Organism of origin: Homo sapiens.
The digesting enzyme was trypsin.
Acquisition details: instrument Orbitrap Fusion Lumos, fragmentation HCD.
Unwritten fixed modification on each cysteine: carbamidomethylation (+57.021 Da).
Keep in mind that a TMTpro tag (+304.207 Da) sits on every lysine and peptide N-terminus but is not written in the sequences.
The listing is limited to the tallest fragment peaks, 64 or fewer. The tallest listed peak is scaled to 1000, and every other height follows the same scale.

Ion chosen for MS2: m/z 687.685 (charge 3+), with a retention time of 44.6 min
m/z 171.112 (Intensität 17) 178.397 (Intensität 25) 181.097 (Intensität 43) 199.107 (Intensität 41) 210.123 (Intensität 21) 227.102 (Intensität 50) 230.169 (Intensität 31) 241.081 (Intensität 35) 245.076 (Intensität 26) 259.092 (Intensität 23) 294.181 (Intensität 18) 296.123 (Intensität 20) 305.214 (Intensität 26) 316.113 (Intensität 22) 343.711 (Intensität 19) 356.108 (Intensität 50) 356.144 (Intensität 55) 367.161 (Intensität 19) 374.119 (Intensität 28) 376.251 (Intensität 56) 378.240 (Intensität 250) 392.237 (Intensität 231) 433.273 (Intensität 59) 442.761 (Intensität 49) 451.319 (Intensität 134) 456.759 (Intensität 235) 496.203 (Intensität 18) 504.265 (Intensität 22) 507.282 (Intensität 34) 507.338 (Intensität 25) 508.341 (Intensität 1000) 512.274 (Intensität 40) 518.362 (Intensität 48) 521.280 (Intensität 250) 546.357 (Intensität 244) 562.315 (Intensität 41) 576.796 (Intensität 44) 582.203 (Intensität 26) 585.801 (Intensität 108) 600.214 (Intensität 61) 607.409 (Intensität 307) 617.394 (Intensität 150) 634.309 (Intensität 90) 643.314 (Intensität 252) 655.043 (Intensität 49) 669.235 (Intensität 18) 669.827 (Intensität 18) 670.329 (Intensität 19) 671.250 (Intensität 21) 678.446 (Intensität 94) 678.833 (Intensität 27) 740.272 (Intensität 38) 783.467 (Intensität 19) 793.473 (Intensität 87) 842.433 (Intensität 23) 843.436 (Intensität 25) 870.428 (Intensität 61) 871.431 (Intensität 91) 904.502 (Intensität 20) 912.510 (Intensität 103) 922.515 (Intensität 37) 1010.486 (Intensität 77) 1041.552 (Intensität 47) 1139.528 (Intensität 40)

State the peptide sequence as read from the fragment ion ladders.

The uncharged mass of the precursor at m/z 687.685 (3+) is 2060.033 Da.

With water plus a proton (19.018) as the starting point, the y ladder from the C-terminus reads:
y1 451.319: +432.301 = K(+304.21)
y2 508.341: +57.022 = G
y3 607.409: +99.068 = V
y4 678.446: +71.037 = A
y5 793.473: +115.027 = D
y6 922.515: +129.042 = E
Last y ion to whole peptide (MH+): 1138.53 = residues left unassigned

Start at 1.007 (a proton) and follow the b series from the N-terminus:
b1 376.251: +375.244 = A with the terminal +304.21
b2 433.273: +57.022 = G
b3 546.357: +113.084 = L/I
b4 617.394: +71.037 = A
b? 1010.486: +393.092 = residues left unassigned
b? 1139.528: +129.042 = E

These steps get as far as AGLA[gap 393.092]EEDAVGK, leaving the gaps open. Read L as L or I.

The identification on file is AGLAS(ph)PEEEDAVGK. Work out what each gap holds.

S(ph)PE weighs 393.094, for the gap of 393.092.
Total: 2060.032 Da calculated, 2060.033 Da from the precursor.

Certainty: 99%
What each peak is: 508.341: y2 | 607.409: y3 | 546.357: b3 | 617.394: b4 | 451.319: y1 | 912.510: b7-H3PO4 | 678.446: y4 | 793.473: y5 | 1010.486: b7 | 600.214: PEEED internal | 433.273: b2 | 376.251: b1 | 356.144: PEE internal | 356.108: EED-H2O internal | 227.102: PE internal | 518.362: a3 | 1041.552: b8-H3PO4 | 199.107: PE-CO internal | 1139.528: b8 | 922.515: y6 | 241.081: EE-H2O internal | 374.119: EED internal | 305.214: whole tag | 245.076: ED internal | 259.092: EE internal | 316.113: EDA internal | 671.250: PEEEDA internal | 904.502: y6-H2O | 783.467: b6-H3PO4 | 171.112: GL internal